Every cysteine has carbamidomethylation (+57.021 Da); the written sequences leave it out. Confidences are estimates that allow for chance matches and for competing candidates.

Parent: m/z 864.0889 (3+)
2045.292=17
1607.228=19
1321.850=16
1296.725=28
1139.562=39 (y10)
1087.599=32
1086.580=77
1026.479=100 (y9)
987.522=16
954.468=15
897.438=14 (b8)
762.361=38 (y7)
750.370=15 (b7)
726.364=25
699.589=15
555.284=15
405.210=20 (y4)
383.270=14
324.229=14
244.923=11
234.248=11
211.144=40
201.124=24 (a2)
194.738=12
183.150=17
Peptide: EVSGITYFPETNIIYTLEDSGNK 90%
Error: -1.4 ppm
Intensity explained: 39%
Backbone bonds with an ion: 6 of 22
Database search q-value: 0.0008
From protein: Uncharacterized protein (SAMN05444388_102506, A0A1M5JFT4)
Stretches of unproven order: E1-Y7, P9-I13, Y15-T16, L17-D19, S20-K23

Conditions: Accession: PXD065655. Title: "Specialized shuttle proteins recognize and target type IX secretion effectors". The biological source of the sample is Flavobacterium johnsoniae. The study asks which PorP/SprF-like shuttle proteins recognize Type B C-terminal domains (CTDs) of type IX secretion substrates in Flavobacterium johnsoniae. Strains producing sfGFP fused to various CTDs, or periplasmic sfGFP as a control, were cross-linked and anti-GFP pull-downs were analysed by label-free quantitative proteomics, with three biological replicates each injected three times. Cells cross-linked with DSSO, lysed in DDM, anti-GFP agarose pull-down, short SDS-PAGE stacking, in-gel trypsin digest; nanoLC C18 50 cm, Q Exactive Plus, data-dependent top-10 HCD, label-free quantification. Sample conditions: strain: CJ1827 (streptomycin-resistant derivative of ATCC 17061); material: cell lysate; medium: Casitone Yeast Extract (CYE); extract: anti-GFP co-immunoprecipitation after DSSO cross-linking. Digestion: trypsin. Mass spectrometer used: Q Exactive Plus. Where isotope peaks gave a fragment's charge, it was converted to its singly charged m/z.